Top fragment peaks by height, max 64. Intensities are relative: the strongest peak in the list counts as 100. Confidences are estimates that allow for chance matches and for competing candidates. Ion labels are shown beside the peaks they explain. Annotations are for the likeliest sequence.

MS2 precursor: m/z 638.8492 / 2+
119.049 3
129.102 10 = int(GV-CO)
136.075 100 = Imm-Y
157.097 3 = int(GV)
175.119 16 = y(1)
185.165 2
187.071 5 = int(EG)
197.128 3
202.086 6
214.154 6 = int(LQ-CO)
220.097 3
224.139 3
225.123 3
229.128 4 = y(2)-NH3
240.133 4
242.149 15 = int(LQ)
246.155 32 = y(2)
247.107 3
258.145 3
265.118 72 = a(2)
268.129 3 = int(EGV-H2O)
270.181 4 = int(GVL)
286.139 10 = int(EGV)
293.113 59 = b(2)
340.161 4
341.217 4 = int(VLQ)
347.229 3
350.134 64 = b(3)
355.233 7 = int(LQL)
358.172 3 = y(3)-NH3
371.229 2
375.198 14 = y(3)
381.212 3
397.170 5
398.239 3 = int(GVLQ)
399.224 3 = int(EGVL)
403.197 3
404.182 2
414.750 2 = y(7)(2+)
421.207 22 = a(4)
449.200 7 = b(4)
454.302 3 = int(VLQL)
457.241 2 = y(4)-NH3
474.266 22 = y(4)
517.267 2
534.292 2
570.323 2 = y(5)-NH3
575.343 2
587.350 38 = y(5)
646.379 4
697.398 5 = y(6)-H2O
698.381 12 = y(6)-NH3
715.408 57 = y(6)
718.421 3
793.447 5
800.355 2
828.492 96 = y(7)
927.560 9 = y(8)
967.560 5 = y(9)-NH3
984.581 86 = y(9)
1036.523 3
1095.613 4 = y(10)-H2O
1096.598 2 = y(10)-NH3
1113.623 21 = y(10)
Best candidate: YEGVLQLVEAR
Confidence: near certain
Theoretical neutral mass: 1275.6823 Da
Matched intensity: 92%
Cleavages seen: 10 of 10
Protein match: ATP-dependent 6-phosphofructokinase, liver type (PFKL, P17858)
Position in protein: 501-511
Taxon: Homo sapiens
Neutral mass: 1275.684 Da
Order not shown by the fragments: none

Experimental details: The sample derives from Homo sapiens. Acquired with HCD fragmentation.